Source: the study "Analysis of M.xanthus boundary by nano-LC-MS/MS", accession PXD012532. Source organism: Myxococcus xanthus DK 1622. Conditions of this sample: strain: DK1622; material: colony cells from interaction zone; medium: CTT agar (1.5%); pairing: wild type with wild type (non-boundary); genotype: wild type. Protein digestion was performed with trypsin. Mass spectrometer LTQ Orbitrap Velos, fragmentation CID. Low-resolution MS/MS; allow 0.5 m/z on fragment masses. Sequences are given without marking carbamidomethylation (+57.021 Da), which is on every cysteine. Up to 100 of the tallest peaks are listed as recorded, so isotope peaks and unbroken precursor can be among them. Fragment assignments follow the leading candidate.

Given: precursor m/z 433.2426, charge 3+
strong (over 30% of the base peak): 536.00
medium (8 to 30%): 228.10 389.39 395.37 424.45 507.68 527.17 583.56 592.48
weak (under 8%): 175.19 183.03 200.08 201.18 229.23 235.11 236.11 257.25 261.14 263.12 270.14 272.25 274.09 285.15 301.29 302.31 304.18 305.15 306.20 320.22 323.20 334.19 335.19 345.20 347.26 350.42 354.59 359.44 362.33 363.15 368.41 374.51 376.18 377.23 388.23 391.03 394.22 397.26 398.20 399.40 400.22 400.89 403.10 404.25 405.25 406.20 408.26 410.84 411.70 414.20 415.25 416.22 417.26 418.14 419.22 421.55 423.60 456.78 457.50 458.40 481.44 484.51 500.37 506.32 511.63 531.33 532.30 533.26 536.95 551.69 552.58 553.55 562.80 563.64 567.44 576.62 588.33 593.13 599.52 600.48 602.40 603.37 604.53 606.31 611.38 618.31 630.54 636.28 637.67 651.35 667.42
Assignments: 507.68 y9++; 536.00 y10++ +G; 228.10 b2+ +VQ; 527.17 b10++ or y10-H2O++
Leading candidate: VQGLLGVEQQAR [0.85]
Molecular formula: C55H96N18O18; Calculated mass: 1296.7150 Da; Mass error: -6.9 ppm; Share of listed intensity explained: 32%; Observed mass: 1296.706 Da